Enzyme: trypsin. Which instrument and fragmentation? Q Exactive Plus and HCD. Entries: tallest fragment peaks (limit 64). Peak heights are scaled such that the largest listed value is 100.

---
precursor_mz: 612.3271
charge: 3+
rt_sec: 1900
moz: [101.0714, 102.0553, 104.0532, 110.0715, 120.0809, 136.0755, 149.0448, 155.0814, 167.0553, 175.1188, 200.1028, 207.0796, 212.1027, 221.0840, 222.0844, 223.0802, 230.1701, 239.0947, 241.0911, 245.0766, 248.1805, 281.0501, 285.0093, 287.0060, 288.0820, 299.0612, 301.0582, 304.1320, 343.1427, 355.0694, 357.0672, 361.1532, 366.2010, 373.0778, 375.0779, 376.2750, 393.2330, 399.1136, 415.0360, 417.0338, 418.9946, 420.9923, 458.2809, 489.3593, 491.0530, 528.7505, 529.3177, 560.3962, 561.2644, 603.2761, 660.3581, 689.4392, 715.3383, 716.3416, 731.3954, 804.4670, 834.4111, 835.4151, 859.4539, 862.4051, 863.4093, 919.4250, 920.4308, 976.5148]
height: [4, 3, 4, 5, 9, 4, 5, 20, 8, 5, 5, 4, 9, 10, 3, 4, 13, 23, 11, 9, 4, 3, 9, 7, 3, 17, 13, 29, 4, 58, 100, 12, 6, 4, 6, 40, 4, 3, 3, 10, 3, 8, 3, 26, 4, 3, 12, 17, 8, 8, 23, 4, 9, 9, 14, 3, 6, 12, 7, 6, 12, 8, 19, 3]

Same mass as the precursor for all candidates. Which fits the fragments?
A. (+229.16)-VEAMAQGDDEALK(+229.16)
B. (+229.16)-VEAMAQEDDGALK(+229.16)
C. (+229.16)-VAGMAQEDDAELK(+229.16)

Which one? A, (+229.16)-VEAMAQGDDEALK(+229.16). The b and y ion matches total 11 for A, 9 for B and 4 for C.

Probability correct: 99%
Annotated peaks:
* 376.2750 = y1
* 489.3593 = y2
* 560.3962 = y3
* 689.4392 = y4
* 804.4670 = y5
* 976.5148 = y7
* 458.2809 = b2
* 529.3177 = b3
* 660.3581 = b4
* 731.3954 = b5
* 859.4539 = b6
* 288.0820 = internal GDD
* 101.0714 = immonium Q
* 102.0553 = immonium E
* 104.0532 = immonium M
* 230.1701 = cleaved tag